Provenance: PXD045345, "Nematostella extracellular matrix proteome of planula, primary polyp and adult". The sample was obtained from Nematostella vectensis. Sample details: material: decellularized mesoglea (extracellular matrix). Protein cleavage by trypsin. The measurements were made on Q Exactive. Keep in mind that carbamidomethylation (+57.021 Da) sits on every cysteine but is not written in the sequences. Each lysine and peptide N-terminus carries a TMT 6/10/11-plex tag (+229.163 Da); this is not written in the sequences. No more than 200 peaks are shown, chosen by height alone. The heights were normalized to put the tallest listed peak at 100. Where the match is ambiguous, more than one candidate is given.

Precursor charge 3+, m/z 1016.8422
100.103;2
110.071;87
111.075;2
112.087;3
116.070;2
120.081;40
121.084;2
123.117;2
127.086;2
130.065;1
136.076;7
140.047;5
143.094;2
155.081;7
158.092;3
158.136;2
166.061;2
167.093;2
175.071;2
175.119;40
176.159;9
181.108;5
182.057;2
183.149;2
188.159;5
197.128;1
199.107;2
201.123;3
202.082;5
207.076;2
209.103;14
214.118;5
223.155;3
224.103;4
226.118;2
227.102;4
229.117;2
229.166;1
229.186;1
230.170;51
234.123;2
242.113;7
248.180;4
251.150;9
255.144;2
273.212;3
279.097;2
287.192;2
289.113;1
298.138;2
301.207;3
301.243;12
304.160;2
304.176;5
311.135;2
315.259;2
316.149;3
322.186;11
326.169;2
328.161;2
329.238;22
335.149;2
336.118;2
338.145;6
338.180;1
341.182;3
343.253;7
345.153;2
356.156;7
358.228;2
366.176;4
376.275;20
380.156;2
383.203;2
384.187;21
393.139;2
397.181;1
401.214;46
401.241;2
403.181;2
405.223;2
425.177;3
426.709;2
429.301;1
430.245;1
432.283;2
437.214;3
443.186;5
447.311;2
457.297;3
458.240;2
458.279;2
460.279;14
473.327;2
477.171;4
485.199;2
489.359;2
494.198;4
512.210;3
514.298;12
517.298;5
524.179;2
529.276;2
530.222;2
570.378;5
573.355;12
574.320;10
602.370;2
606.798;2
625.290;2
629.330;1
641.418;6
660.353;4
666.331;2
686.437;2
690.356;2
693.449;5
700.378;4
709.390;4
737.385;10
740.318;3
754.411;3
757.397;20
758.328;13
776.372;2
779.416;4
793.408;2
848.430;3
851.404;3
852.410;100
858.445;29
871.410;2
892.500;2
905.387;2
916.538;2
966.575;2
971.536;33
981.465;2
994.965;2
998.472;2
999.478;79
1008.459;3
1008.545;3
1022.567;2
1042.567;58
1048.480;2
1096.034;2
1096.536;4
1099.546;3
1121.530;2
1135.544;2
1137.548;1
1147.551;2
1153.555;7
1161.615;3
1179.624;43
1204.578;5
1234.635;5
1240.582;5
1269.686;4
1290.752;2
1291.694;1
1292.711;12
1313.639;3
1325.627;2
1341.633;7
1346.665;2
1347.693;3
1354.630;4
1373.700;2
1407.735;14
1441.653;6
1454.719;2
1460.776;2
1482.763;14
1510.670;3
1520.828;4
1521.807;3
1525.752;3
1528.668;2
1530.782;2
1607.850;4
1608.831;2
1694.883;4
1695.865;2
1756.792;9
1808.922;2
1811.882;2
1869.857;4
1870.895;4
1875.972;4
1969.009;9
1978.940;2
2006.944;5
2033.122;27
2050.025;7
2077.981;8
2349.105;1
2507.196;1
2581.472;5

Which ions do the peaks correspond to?
imm H 110.071, imm H isotope 111.075, imm R-17 112.087, imm F 120.081, imm F isotope 121.084, int(PG-28) 127.086, imm Y 136.076, int(PG) 155.081, y1-17 158.092, int(SS) 175.071, y1 175.119, int(HA-28) 181.108, int(PE-28) 199.107, int(SI) 201.123, int(SN) 202.082, int(HA) 209.103, int(LH-28) 223.155, int(PGS-18) 224.103, int(PE) 227.102, int(ID) 229.117, intact tag 230.170, int(PGS) 242.113, int(LH) 251.150, int(YD) 279.097, int(SNS) 289.113, int(SID-18) 298.138, a1 301.243, y2 304.160, int(SID) 316.149, int(LHA) 322.186, b1 329.238, int(GYD) 336.118, int(TGW) 345.153, int(PGSN) 356.156, int(DLH) 366.176, y3-18 383.203, y3-17 384.187, int(GGYD) 393.139, y3 401.214, int(SSID) 403.181, a2 432.283, int(DLHA) 437.214, int(PGSNS) 443.186, int(LTGW) 458.240, b2 460.279, y4 514.298, b3 517.298, int(PGSNSS) 530.222, b4 574.320, y5 700.378, a5 709.390, b5 737.385, y6 757.397, b6 852.410, y7 858.445, y8 971.536, b7-18 981.465, b17-18^2 994.965, b7 999.478, y9 1042.567, b19^2 1096.034, b8 1096.536, b9-18 1135.544, b20-18^2 1137.548, y21-18^2 1147.551, b9 1153.555, y10-18 1161.615, y10 1179.624, b10 1240.582, y11 1292.711, b11 1354.630, y12 1407.735, b12 1441.653, b13-18 1510.670, y13 1520.828, y14 1607.850, y15 1694.883, b15 1756.792, y16 1808.922, a17 1978.940, b17 2006.944, y19 2050.025, b18 2077.981

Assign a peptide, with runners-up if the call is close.
VMGGYDFPGSNSSIDLHALTGWIPER
Probability: 99%

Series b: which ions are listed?
b1, b2, b3, b4, b5, b6, b7, b8, b9, b10, b11, b12, b15, b17, b18 and b19.

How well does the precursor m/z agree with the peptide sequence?
Since the calculated m/z is 1016.8411, the error works out to +1.1 ppm.

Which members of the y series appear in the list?
y1, y2, y3, y4, y5, y6, y7, y8, y9, y10, y11, y12, y13, y14, y15, y16 and y19.